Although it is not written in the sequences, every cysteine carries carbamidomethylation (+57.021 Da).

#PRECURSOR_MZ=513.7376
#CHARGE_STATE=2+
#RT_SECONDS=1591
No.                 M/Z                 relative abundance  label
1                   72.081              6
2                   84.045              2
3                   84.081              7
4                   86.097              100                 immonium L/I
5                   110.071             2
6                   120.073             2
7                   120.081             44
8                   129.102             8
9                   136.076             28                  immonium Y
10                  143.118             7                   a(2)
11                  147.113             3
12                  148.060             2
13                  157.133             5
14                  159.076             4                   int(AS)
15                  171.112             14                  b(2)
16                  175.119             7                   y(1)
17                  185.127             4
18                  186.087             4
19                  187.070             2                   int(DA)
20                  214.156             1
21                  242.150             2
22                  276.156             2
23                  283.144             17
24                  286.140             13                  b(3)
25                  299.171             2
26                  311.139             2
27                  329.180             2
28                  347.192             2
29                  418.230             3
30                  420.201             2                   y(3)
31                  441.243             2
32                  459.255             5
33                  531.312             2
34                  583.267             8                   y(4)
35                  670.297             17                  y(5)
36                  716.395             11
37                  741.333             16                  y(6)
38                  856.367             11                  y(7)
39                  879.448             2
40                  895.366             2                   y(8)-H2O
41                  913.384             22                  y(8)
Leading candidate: LGDASYNMR
Posterior probability: 99%
Other possibilities: none
Elemental formula: C42H67N13O15S | Theoretical neutral mass: 1025.4600 Da | Precursor error: +0.6 ppm | Matched intensity: 64% | Bonds covered: 7 of 8 | Protein: Soluble lytic murein transglycosylase SdpA (sdpA, A0A0H3C7P1) | Residues: 579-587 | Species: Caulobacter vibrioides

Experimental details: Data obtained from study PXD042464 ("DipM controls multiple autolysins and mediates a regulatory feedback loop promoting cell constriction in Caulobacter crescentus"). The origin of the sample is Caulobacter vibrioides. Experimental condition: strain: NA1000 derivative; material: cells; extract: anti-FLAG co-immunoprecipitation after formaldehyde crosslinking. For digestion, trypsin was used. Precursors were fragmented using HCD; instrument: Q Exactive Plus.